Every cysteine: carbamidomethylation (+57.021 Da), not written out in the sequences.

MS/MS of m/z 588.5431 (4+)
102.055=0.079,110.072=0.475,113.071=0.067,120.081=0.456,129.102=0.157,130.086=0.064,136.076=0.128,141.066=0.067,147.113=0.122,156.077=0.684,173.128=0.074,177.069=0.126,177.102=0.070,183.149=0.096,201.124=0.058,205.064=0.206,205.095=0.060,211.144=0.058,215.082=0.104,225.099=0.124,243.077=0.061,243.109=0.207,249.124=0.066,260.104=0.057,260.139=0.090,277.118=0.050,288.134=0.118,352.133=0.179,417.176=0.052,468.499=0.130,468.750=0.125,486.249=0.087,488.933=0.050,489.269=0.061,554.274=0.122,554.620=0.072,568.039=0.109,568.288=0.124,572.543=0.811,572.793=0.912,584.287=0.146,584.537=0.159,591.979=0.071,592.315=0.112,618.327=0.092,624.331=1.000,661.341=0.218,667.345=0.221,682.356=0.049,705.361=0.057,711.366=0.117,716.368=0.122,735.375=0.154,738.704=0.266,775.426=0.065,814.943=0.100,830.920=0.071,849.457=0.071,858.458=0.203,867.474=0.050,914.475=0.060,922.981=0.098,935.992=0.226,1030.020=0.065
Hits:
* M(ox)GFEPLAYRGLETGSREVVSH, probability 0.90
Modified residues: oxidation on M1 | Molecular formula: C102H159N29O33S | Theoretical neutral mass: 2350.1376 Da | Mass error: +2.4 ppm | Cleavages seen: 9 of 20 | Precursor neutral mass: 2350.143 Da
Interpreted peaks:
102.055,immonium E
110.072,immonium H
120.081,immonium F
136.076,immonium Y
141.066,b2-CH4SO
156.077,y1
177.069,a2
177.102,internal-GF-CO
183.149,internal-PL-CO
205.064,b2
205.095,internal-GF
211.144,internal-PL
225.099,y2-H2O
243.109,y2
249.124,internal-FE-CO
277.118,internal-FE
288.134,b3-CH4SO
352.133,b3
417.176,b4-CH4SO
486.249,y9 2+
572.543,prec-CH4SO 4+
572.793,prec-CH4SO 4+ 13C
584.287,prec-NH3 4+
584.537,prec-NH3 4+ 13C
591.979,y16 3+
592.315,y16 3+ 13C
624.331,y17 3+
667.345,y18 3+
705.361,y13-NH3 2+
716.368,y19 3+
735.375,y20 3+
830.920,y15 2+
935.992,y17 2+

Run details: The biological material was derived from Homo sapiens. Sample conditions: method: Q Exactive, LC-MS/MS. The peptide ions were fragmented by HCD.